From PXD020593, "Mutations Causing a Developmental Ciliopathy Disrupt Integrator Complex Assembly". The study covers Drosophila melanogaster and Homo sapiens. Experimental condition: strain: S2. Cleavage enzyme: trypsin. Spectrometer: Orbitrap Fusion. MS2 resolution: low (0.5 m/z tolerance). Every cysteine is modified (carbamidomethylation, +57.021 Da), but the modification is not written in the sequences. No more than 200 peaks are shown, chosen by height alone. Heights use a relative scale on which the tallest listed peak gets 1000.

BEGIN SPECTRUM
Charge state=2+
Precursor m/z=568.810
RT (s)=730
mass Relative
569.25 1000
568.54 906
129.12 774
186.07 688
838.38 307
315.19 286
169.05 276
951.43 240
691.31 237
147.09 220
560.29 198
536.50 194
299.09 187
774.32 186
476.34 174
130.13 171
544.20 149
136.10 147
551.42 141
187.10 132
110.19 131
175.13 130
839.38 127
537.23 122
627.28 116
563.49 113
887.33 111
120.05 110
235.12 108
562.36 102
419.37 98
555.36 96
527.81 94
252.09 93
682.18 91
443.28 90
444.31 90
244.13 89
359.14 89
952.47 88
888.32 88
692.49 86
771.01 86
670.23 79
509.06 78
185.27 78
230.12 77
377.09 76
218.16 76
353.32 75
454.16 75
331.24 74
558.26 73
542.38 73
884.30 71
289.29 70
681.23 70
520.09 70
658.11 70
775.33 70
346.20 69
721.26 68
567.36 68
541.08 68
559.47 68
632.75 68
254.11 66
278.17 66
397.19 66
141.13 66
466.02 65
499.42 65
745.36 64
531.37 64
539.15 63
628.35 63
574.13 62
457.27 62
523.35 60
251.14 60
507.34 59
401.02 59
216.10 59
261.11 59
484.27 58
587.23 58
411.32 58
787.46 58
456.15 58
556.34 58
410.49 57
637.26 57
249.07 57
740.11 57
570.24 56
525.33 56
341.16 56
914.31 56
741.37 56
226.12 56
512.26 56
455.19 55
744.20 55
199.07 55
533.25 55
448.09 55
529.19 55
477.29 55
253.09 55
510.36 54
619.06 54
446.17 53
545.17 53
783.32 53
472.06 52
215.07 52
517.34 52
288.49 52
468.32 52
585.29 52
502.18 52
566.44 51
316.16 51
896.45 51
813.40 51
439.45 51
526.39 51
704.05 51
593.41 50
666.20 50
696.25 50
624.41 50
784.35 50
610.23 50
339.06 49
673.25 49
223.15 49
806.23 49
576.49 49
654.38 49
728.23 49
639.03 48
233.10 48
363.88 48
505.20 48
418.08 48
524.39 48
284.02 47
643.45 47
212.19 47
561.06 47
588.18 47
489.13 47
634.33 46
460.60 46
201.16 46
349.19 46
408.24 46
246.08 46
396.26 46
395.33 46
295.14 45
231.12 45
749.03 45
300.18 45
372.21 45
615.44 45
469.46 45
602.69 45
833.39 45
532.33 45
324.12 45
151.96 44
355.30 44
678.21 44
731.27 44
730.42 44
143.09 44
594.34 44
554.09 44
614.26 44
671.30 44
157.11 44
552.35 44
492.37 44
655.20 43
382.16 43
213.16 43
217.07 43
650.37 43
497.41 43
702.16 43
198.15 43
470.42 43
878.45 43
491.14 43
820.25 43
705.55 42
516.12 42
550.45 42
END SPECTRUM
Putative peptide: GQLFM[Oxidation]TKPAK
Conf.: confident
PTMs: oxidation on M5
Elemental formula: C51H85N13O14S
Monoisotopic mass: 1135.6060 Da
Explained intensity: 25%
Cleavages seen: 8 of 9
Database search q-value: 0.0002
From protein: Integrator complex subunit 14 (IntS14, Q9VPY0)
Protein's organism: Drosophila melanogaster
Fragment assignments: Imm-F (120.05) | y1-H2O (129.12) | y1 (147.09) | b2-NH3 (169.05) | b2 (186.07) | y2 (218.16) | b3 (299.09) | y3 (315.19) | y6++ (346.20) | y4 (443.28) | b4 (446.17) | y8++ (476.34) | y5 (544.20) | y5 isotope (545.17) | y6 (691.31) | y6 isotope (692.49) | y7 (838.38) | y7 isotope (839.38) | y8 (951.43) | y8 isotope (952.47)